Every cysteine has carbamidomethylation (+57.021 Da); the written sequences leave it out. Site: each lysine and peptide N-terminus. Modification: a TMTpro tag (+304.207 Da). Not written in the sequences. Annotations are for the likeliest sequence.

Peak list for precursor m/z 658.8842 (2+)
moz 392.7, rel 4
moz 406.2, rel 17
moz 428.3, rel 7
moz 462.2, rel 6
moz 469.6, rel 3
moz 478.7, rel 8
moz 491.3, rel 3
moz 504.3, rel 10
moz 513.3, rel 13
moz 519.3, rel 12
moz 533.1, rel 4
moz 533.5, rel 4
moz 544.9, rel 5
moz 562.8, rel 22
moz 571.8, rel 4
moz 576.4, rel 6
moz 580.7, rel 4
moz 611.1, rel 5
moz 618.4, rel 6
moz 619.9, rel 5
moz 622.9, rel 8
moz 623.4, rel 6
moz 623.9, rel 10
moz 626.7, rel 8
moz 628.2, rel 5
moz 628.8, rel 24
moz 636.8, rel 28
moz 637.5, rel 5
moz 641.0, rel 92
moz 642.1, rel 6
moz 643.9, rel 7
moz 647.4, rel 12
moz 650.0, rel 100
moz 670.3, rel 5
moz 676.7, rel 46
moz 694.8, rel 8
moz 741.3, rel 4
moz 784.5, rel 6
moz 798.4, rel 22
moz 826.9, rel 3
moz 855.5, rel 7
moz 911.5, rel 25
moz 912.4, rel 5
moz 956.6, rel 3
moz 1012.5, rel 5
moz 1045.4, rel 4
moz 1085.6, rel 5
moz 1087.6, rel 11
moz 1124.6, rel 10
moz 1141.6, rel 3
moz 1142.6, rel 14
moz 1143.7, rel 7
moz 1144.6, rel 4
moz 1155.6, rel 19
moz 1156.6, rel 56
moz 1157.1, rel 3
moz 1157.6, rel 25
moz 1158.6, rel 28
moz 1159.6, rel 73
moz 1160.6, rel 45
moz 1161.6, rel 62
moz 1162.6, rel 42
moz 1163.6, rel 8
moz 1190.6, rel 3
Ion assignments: {"y4+": 462.2, "y6+ +HA": 670.3, "y7+ +A": 741.3, "y8+ +G": 798.4, "y9+ +L": 911.5, "b1+ +T": 406.2, "b2+ +L": 519.3, "b3+ +G": 576.4, "b4+ +A": 647.4, "b5+ +H": 784.5, "b6+ +A": 855.5, "b7+ +T": 956.6, "b7++": 478.7, "b9+ +SV": 1142.6, "b9-H2O+": 1124.6, "a2+": 491.3, "precursor-H2O++": 650.0, "y9+ 13C": 912.4, "b9+ 13C": 1143.7}
Top hit: TLGAHATSVR
Conf.: 99%
Mods: only the fixed ones; Formula: C50[13C]7H98N16[15N]2O17; Calculated monoisotopic mass: 1315.7533 Da; Cleavages seen: 8 of 9; Observed mass: 1315.754 Da

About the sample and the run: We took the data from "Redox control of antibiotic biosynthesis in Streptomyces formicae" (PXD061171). Organism of origin: Streptomyces formicae. Recorded for this sample: material: whole-cell biomass; medium: SFM agar; time: 5 days growth. Cleaved with trypsin. The measurements used Orbitrap Eclipse as the mass spectrometer and CID for fragmentation. Fragment tolerance: 0.5 m/z.